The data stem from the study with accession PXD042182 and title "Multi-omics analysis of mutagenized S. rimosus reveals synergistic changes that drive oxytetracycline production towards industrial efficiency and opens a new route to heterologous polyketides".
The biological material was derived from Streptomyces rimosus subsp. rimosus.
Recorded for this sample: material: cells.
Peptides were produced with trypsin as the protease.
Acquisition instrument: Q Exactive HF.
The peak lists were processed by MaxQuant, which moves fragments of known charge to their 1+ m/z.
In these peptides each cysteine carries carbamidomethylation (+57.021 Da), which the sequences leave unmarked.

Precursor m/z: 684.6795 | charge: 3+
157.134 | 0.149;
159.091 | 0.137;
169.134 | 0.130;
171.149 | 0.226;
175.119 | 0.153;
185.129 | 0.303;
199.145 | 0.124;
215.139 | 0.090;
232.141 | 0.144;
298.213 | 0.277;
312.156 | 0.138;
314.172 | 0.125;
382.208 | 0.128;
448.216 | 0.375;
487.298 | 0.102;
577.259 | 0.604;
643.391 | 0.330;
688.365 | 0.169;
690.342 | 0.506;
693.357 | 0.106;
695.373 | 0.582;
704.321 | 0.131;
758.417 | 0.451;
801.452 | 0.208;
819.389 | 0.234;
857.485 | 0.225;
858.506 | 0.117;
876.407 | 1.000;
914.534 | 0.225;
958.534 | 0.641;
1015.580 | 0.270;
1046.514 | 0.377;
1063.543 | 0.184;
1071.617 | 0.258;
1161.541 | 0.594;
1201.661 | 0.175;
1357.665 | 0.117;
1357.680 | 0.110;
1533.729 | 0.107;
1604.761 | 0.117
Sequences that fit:
1. VVDPLGNPVDGLGEIESEGR (high)
Modifications: none; Mass error: -0.2 ppm; Protein match: ATP synthase subunit alpha (atpA, A0ABY3Z0A8); Protein positions: 111-130; Taxon: Streptomyces rimosus; Observed mass: 2051.017 Da
Peak annotations:
* 175.119 = y1
* 232.141 = y2
* 448.216 = y4
* 577.259 = y5
* 690.342 = y6
* 819.389 = y7
* 876.407 = y8
* 1046.514 = y10
* 1161.541 = y11
* 1357.665 = y13
* 199.145 = b2
* 314.172 = b3
* 695.373 = b7
* 1063.543 = b11
* 171.149 = a2
* 312.156 = internal VDP
* 382.208 = internal PLGN